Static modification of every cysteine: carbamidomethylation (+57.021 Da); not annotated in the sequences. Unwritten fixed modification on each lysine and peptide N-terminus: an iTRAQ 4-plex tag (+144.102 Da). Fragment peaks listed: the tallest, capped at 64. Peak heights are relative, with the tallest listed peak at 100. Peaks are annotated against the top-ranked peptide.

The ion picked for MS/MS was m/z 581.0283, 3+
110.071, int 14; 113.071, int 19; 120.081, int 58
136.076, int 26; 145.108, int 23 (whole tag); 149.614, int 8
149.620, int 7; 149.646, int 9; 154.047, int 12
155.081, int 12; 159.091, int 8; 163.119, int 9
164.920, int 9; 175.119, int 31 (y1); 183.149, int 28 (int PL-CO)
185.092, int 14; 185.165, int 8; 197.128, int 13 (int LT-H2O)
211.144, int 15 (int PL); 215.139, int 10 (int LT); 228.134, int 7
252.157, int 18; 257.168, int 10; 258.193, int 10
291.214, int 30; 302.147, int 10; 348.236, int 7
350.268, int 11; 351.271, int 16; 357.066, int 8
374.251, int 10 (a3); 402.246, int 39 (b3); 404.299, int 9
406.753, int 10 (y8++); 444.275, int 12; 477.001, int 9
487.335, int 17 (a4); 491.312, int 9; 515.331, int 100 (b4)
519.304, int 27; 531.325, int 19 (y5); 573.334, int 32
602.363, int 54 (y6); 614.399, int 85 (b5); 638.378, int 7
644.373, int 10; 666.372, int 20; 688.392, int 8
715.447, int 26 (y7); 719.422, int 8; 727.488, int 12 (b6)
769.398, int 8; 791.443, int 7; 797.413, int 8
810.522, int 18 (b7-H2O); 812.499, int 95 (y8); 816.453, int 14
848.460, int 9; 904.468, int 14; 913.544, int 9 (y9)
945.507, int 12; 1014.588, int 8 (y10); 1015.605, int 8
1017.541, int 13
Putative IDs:
* SGLLVLTTPLATLAAR [99%]
Formula: C76[13C]3H141N20[15N]O22; Calculated mass: 1740.0631 Da; Precursor error: -0.0 ppm; Backbone bonds with an ion: 10 of 15; From protein: Bifunctional coenzyme A synthase (Coasy, Q9DBL7); Protein positions: 6-21; Organism: Mus musculus; Observed mass: 1740.063 Da; Order not shown by the fragments: S1-L3, T12-A15

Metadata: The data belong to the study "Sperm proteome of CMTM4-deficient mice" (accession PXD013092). Sample from Mus musculus. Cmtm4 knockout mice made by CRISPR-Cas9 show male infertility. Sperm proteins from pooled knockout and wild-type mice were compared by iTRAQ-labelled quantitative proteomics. Recorded for this sample: material: sperm; itraq mix: Cmtm4 knockout and wild type. The proteins had been digested by trypsin. The instrument in this experiment was Q Exactive.